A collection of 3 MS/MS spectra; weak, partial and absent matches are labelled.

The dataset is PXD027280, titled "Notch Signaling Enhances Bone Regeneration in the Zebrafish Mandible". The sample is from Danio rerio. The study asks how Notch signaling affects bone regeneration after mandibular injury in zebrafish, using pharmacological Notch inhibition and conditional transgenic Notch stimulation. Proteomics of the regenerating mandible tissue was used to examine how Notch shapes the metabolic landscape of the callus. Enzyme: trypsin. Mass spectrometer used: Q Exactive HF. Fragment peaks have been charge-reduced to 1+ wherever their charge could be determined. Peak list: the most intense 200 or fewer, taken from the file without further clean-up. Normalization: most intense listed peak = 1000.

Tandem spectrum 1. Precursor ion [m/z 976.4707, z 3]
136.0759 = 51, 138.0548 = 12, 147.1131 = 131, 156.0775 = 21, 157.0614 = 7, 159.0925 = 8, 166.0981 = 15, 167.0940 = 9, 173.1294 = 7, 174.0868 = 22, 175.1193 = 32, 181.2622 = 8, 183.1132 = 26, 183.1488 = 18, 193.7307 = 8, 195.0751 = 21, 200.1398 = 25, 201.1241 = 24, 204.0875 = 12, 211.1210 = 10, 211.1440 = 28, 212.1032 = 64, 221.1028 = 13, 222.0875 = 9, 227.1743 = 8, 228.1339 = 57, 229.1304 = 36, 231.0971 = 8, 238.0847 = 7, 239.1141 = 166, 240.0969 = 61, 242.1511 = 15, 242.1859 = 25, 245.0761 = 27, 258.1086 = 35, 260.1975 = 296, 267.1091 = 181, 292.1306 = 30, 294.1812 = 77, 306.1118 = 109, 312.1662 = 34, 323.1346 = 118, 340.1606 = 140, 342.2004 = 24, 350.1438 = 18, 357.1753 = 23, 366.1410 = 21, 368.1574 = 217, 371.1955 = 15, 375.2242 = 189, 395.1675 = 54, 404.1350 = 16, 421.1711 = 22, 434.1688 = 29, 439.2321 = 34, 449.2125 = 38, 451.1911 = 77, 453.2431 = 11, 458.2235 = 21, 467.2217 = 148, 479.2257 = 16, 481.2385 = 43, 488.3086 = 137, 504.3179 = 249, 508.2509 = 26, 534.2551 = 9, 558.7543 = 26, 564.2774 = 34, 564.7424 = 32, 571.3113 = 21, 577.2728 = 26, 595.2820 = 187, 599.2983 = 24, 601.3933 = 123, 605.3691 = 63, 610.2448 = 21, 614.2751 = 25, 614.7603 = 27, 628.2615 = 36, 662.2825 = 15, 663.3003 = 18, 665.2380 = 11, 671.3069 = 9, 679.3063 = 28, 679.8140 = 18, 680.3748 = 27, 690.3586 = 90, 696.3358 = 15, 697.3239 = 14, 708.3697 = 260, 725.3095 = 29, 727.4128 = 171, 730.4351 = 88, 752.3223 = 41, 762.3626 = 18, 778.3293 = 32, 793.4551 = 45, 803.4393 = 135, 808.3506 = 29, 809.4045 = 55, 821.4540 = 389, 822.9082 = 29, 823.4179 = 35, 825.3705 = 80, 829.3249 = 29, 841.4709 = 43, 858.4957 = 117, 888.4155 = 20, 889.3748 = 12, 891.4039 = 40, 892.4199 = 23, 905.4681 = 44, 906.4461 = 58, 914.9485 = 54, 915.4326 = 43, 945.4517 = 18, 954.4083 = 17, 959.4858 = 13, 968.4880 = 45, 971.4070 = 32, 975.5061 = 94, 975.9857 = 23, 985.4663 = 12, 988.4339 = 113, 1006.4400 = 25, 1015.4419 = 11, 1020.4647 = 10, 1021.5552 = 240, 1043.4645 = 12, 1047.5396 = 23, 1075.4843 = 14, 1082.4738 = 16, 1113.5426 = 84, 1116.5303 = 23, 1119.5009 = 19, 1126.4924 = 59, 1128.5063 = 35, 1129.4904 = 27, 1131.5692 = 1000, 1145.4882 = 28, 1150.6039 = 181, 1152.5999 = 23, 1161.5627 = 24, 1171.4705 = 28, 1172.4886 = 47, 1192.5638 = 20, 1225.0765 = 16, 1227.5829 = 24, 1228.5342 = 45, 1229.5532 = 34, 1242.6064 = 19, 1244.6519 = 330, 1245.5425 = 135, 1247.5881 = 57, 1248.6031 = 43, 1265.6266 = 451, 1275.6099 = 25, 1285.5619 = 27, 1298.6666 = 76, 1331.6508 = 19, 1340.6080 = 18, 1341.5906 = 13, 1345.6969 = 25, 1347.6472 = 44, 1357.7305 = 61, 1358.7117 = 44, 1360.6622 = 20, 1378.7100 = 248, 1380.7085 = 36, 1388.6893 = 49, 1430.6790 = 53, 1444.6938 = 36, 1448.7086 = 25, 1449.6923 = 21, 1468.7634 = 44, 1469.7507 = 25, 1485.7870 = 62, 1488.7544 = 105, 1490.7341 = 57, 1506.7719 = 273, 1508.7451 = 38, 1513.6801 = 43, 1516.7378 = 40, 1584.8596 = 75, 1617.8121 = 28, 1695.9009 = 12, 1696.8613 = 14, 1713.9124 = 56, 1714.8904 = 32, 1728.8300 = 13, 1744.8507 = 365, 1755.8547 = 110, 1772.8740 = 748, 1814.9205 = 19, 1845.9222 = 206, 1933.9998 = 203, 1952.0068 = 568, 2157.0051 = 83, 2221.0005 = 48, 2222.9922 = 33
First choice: EMAEMRQRMQQQLDEYQELLDIK via the M+2 peak (0.98)
Modified residues: none | Bond coverage: 12 of 22 | Protein match: Lamin A (lmna, B3DKC5) | Protein positions: 341-363 | Organism: Danio rerio
Assignments: 147.1131 y_1, 260.1975 y_2, 375.2242 y_3, 488.3086 y_4, 601.3933 y_5, 730.4351 y_6, 858.4957 y_7, 1021.5552 y_8, 1150.6039 y_9, 1265.6266 y_10, 1378.7100 y_11, 1506.7719 y_12, 242.1859 y_2-H2O, 841.4709 y_7-NH3, 1488.7544 y_12-H2O, 1617.8121 y_13-NH3, 809.4045 y_13-NH3^2, 1015.4419 b_8-NH3, 342.2004 int LLD, 357.1753 int QLD, 371.1955 int QEL, 421.1711 int EYQ, 534.2551 int YQEL, 136.0759 Y immonium

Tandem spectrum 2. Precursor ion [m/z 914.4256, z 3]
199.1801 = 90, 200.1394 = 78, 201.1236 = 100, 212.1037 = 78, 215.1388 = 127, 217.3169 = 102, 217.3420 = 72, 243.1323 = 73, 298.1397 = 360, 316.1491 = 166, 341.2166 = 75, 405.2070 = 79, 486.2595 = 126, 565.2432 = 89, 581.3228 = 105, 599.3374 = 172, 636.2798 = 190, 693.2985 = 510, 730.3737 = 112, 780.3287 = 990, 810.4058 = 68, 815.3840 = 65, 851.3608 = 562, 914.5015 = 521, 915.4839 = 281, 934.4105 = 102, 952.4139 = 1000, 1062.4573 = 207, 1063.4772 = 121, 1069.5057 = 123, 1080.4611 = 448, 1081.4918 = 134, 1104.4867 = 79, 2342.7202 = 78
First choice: DSILGLMW(ox)AAEEESLQTASGAC(cam)TER (0.35); or DSILGLM(ox)WAAEEESLQTASGAC(cam)TER (0.25); or DSILGLM(ox)WAAEEESIQTASGAC(cam)TER (0.25)
Assignments (top candidate): 405.2070 y_3, 565.2432 y_4, 636.2798 y_5, 693.2985 y_6, 780.3287 y_7, 851.3608 y_8, 952.4139 y_9, 1080.4611 y_10, 316.1491 b_3, 486.2595 b_5, 599.3374 b_6, 730.3737 b_7, 934.4105 y_9-H2O, 1062.4573 y_10-H2O, 298.1397 b_3-H2O, 581.3228 b_6-H2O, 201.1236 int SI

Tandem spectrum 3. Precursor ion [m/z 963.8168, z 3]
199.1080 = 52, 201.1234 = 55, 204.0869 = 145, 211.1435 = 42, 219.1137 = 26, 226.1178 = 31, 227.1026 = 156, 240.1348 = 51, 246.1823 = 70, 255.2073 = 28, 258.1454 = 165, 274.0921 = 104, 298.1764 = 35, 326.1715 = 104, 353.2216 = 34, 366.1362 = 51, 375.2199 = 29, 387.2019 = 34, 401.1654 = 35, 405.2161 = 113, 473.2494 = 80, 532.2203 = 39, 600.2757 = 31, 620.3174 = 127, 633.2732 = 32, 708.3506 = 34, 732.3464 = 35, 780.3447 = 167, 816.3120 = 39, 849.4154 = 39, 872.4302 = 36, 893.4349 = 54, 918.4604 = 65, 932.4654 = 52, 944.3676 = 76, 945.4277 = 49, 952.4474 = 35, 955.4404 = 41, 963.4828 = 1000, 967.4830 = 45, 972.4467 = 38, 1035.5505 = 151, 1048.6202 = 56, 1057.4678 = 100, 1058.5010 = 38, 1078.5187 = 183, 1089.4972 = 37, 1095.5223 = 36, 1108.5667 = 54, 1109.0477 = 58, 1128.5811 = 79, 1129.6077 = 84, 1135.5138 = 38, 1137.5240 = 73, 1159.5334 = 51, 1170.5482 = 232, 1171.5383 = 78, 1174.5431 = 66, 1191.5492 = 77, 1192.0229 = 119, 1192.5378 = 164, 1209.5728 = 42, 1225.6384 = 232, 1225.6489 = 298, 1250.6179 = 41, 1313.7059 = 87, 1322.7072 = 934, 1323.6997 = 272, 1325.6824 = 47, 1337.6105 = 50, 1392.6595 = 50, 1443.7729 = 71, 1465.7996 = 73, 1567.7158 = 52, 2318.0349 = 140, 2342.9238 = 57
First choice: AM(ox)GQQPGEELLPEVAPPPLMTPDVEVK via the M+1 peak (0.85); or AMGQQP(ox)GEELLPEVAPPPLMTPDVEVK via the M+1 peak (0.05)
Modified residues: oxidation on M2 | Bond coverage: 10 of 26 | Protein match: Ubiquitin carboxyl-terminal hydrolase (usp5, Q1MT86) | Protein positions: 603-629 | Organism: Danio rerio
Assignments (top candidate): 246.1823 y_2, 375.2199 y_3, 918.4604 y_8, 1128.5811 y_10, 1225.6489 y_11, 1322.7072 y_12, 532.2203 b_5, 944.3676 b_9, 1057.4678 b_10, 1170.5482 b_11, 963.4828 parent^3, 326.1715 int PEV, 1323.6997 y_12+i